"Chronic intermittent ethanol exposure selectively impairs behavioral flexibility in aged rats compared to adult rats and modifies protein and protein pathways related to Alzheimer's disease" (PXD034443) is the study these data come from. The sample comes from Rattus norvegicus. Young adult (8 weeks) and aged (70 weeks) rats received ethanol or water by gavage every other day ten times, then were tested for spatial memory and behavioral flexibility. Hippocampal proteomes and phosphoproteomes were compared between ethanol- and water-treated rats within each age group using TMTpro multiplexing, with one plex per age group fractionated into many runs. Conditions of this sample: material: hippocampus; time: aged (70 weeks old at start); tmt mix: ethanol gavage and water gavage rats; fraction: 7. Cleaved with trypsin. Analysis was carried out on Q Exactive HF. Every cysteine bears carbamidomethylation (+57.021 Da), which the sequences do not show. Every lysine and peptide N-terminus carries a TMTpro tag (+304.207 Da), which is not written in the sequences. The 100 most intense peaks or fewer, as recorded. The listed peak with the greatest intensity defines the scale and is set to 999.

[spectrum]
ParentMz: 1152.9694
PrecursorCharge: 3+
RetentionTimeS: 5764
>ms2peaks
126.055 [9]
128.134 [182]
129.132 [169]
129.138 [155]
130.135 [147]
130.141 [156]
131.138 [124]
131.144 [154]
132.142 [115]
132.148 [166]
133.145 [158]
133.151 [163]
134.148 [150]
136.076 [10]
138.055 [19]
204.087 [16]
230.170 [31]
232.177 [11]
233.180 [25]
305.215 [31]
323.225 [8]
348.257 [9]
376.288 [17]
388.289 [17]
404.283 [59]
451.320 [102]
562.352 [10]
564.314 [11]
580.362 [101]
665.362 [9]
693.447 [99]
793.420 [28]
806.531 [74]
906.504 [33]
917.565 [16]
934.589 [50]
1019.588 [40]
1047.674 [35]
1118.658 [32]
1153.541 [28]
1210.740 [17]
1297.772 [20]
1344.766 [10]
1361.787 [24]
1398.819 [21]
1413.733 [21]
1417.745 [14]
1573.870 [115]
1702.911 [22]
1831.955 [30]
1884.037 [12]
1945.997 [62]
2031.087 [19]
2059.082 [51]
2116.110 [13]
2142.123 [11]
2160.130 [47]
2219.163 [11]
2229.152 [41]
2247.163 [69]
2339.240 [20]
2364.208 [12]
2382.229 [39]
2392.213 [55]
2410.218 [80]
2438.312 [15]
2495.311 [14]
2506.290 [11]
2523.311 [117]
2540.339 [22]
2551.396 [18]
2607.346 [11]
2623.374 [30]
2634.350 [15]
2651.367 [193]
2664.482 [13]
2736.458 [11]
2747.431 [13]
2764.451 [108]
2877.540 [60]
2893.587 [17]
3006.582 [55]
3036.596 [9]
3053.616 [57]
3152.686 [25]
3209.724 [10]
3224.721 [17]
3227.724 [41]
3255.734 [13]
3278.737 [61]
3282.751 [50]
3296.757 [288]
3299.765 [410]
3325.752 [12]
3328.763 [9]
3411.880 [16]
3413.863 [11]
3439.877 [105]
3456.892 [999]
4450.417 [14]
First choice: VCTQLLVSRPDEENITSYLQLIEK - 0.99
Modifications: only the fixed ones
Formula: C140[13C]14H256N34[15N]4O48S
Calculated monoisotopic mass: 3455.8831 Da
Mass error: +0.9 ppm
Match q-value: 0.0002
Organism: Rattus norvegicus
Neutral mass: 3455.886 Da
Order not fixed by the main ion series: S8-R9, P10-D11
Fragment ions: 451.320 -> y1, 580.362 -> y2, 693.447 -> y3, 806.531 -> y4, 934.589 -> y5, 1047.674 -> y6, 1210.740 -> y7, 1297.772 -> y8, 1398.819 -> y9, 1884.037 -> y13, 2339.240 -> y17, 2438.312 -> y18, 2551.396 -> y19, 2664.482 -> y20, 2893.587 -> y22, 3053.616 -> y23, 404.283 -> b1, 564.314 -> b2, 665.362 -> b3, 793.420 -> b4, 906.504 -> b5, 1019.588 -> b6, 1118.658 -> b7, 1361.787 -> b9, 1573.870 -> b11, 1702.911 -> b12, 1831.955 -> b13, 1945.997 -> b14, 2059.082 -> b15, 2160.130 -> b16, 2247.163 -> b17, 2410.218 -> b18, 2523.311 -> b19, 2651.367 -> b20, 2764.451 -> b21, 2877.540 -> b22, 3006.582 -> b23, 562.352 -> y2-H2O, 917.565 -> y5-NH3, 3036.596 -> y23-NH3, 1344.766 -> b9-NH3, 2142.123 -> b16-H2O, 2229.152 -> b17-H2O, 2392.213 -> b18-H2O, 2506.290 -> b19-NH3, 2634.350 -> b20-NH3, 2747.431 -> b21-NH3, 376.288 -> a1, 2031.087 -> a15, 2219.163 -> a17, 2382.229 -> a18, 2495.311 -> a19, 2623.374 -> a20, 2736.458 -> a21, 3456.892 -> p, 136.076 -> Y immonium, 305.215 -> intact tag, 128.134 -> reporter ion, 129.132 -> reporter ion, 129.138 -> reporter ion, 130.135 -> reporter ion, 130.141 -> reporter ion, 131.138 -> reporter ion, 131.144 -> reporter ion, 132.142 -> reporter ion, 132.148 -> reporter ion, 133.145 -> reporter ion, 133.151 -> reporter ion, 134.148 -> reporter ion